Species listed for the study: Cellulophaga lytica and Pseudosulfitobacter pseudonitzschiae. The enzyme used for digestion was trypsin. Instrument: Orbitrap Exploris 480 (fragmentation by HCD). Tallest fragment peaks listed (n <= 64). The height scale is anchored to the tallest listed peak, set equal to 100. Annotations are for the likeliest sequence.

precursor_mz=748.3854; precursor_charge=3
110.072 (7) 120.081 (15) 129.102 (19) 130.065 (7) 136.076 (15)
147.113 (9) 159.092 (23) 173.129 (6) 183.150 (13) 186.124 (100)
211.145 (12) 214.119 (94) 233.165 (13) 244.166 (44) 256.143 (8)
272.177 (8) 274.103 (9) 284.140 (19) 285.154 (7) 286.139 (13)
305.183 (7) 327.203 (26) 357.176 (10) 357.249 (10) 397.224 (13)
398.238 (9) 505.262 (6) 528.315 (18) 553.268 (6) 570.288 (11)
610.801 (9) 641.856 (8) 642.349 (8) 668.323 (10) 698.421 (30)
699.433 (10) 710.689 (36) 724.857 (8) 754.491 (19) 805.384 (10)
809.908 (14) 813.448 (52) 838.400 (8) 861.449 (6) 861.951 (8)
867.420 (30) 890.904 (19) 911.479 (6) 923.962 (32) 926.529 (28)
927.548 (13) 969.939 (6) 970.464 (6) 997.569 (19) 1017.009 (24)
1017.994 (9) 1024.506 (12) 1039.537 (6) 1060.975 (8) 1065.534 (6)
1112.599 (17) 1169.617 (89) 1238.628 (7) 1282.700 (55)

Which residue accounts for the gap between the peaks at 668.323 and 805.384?
The residue mass of histidine (H) is 137.059, which matches the gap of 137.061.

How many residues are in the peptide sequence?
Number of residues: 20.

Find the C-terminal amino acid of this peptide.
Lysine [K].

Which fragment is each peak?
{"y1": 147.113, "y3": 305.183, "y5": 505.262, "y6": 668.323, "y7": 805.384, "y11(2+)": 610.801, "y13(2+)": 724.857, "y15(2+)": 809.908, "y16(2+)": 867.420, "y17(2+)": 923.962, "y18(2+)": 1017.009, "y19(2+)": 1065.534, "y19(3+)": 710.689, "b2": 211.145, "b3": 397.224, "y1-18": 129.102, "y2-18": 186.124, "a2": 183.150, "int DAS": 274.103, "int IDG": 286.139, "immonium H": 110.072, "immonium Y": 136.076, "immonium W": 159.092}

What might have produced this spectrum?
* LPWIDGLLDASEKHYAETGK (confidence 99%)